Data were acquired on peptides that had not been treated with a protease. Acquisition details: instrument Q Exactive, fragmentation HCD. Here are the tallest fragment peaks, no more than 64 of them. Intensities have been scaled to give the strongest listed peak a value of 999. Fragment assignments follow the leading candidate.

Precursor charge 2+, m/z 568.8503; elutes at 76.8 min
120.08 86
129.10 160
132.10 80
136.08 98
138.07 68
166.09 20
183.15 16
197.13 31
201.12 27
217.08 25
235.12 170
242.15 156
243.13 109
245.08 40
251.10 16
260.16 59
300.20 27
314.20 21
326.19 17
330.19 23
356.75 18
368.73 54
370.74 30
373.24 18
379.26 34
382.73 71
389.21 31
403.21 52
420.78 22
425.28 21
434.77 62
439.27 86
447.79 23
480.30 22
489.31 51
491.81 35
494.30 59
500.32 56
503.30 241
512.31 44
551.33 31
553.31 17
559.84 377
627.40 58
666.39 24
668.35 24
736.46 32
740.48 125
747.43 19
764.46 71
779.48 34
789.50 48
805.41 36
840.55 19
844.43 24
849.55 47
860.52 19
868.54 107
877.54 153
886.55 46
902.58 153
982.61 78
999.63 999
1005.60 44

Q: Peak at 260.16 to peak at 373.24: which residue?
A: The residue matching the gap of 113.08 is leucine or isoleucine (L/I), residue mass 113.08.

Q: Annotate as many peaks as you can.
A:
y1	132.10
y2	260.16
y3	373.24
y6	789.50
y7	902.58
y8	999.63
y8 2+	500.32
b2	235.12
b5 2+	326.19
b6	764.46
b6 2+	382.73
b7	877.54
b7 2+	439.27
b8	1005.60
b8 2+	503.30
y2-H2O	242.15
y2-NH3	243.13
y8-NH3	982.61
y8-NH3 2+	491.81
b3-H2O	330.19
b6-NH3	747.43
b7-NH3	860.52
b8-H2O 2+	494.30
a6	736.46
a7	849.55
p-H2O 2+	559.84
internal-PLRFI	627.40
internal-PLRFIL	740.48
imm(F)	120.08

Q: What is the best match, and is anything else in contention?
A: HPLRFILQL (very strong)

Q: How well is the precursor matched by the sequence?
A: That is an error of -0.5 ppm, since the calculated m/z is 568.8506.

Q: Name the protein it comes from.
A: 3-beta-hydroxysteroid-Delta(8),Delta(7)-isomerase (EBP, Q15125), residues 144 to 152.

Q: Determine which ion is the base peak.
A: m/z 999.63 is labelled y8, which refers to the last 8 residues (PLRFILQL), charge 1+.

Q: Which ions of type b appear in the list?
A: b2, b5, b6, b7 and b8.